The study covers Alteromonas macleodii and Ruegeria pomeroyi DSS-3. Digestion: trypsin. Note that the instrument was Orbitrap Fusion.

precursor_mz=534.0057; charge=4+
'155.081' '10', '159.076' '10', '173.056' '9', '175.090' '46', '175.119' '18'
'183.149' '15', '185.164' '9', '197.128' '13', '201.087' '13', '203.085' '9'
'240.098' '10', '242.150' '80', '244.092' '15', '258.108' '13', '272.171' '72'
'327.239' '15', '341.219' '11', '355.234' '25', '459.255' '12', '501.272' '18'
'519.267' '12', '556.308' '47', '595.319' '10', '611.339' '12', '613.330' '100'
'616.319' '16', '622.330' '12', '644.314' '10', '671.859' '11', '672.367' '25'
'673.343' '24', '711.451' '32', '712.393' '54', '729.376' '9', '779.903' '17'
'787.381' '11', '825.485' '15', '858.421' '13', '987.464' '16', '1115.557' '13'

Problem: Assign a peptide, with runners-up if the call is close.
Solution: AMGDAETDVKKEANGPSWAR, probability 0.99

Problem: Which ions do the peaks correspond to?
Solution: 175.090 -> a2, 175.119 -> y1, 203.085 -> b2, 244.092 -> internal-GDA, 519.267 -> y4, 613.330 -> y11-H2O^2, 616.319 -> y5, 622.330 -> y11^2, 644.314 -> y18^3, 671.859 -> y12^2, 673.343 -> y6, 729.376 -> y13^2, 779.903 -> y14^2, 787.381 -> y7, 858.421 -> y8, 987.464 -> y9, 1115.557 -> y10
Another precursor seems to contribute: GALLVGPPGTGK [z=2] - 242.150 -> b3, 355.234 -> b4, 459.255 -> y5, 556.308 -> y6, 825.485 -> y9